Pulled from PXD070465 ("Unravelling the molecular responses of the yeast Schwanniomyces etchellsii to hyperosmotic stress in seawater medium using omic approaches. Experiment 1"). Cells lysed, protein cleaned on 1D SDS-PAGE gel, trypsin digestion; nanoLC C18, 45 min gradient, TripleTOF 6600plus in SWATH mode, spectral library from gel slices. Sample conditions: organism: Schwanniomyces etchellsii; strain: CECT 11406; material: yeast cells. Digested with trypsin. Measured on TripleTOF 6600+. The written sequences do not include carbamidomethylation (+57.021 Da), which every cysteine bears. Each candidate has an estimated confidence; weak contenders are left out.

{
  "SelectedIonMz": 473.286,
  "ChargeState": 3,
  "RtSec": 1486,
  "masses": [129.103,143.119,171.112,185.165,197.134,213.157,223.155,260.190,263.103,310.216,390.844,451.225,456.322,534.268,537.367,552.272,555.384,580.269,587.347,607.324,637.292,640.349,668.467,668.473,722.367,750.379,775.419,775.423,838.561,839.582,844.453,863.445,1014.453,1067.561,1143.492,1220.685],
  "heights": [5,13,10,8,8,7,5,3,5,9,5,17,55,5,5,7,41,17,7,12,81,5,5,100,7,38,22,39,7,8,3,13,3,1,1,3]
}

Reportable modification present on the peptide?
Modifications to report: none.

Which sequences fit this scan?
HLEAEGIIVPVLK
Posterior probability: 99%

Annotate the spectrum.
{"668.473": "y6+", "637.292": "b6+", "456.322": "y4+", "555.384": "y5+", "750.379": "b7+", "451.225": "b4+", "580.269": "b5+", "143.119": "int(GI-CO)", "863.445": "b8+", "171.112": "int(GI)", "185.165": "int(IV-CO)", "552.272": "a5+", "213.157": "int(IV)", "838.561": "y8+", "129.103": "y1-H2O+", "223.155": "a2+"}